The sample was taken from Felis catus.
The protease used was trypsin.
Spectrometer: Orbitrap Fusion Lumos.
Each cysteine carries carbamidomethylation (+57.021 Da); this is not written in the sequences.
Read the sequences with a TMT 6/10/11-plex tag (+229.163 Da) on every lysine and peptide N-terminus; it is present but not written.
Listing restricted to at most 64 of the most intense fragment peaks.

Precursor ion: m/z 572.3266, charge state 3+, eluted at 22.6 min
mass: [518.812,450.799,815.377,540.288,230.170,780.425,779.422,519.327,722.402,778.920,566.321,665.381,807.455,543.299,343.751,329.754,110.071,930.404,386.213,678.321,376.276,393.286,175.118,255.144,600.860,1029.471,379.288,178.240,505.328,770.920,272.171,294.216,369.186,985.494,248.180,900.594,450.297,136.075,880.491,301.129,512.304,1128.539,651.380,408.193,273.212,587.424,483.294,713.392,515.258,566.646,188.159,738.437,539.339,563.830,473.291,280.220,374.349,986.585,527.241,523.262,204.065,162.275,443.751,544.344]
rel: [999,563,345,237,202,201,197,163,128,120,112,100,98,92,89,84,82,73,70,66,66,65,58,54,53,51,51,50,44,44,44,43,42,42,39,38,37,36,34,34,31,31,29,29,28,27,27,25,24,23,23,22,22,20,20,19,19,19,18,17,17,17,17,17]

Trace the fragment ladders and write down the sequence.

Neutral mass 1713.958 Da (precursor m/z 572.3266, 3+).

The y-ion series, read from the C-terminus, with a start of 19.018 (water plus a proton):
y1 175.118: +156.100 = R
y2 272.171: +97.053 = P
y3 386.213: +114.042 = N
y4 515.258: +129.045 = E
y5 678.321: +163.063 = Y
y6 815.377: +137.056 = H
y7 930.404: +115.027 = D
y8 1029.471: +99.067 = V
y9 1128.539: +99.068 = V
Whole peptide (MH+) minus the last y ion: 586.43 = K(+229.16) with the terminal +229.16

The b ladder begins at 1.007 (a proton) and is read from the N-terminus:
b1 587.424: +586.417 = K(+229.16) with the terminal +229.16
b? 900.594: +313.170 = a gap, left open

Answer: the peptide is KVVDHYENPR, with calculated mass 1713.957 Da.

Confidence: 0.99
Explained peaks:
450.799,b4^2
815.377,y6
230.170,tag ion
519.327,b5^2
722.402,b8^2
566.321,precursor-18^3
665.381,b7^2
343.751,b2^2
110.071,imm H
930.404,y7
386.213,y3
678.321,y5
393.286,b3^2
175.118,y1
255.144,y2-17
600.860,b6^2
1029.471,y8
272.171,y2
294.216,b1^2
369.186,y3-17
900.594,b4
136.075,imm Y
301.129,internal HY
1128.539,y9
408.193,y6^2
587.424,b1
713.392,b8-18^2
515.258,y4
566.646,precursor-17^3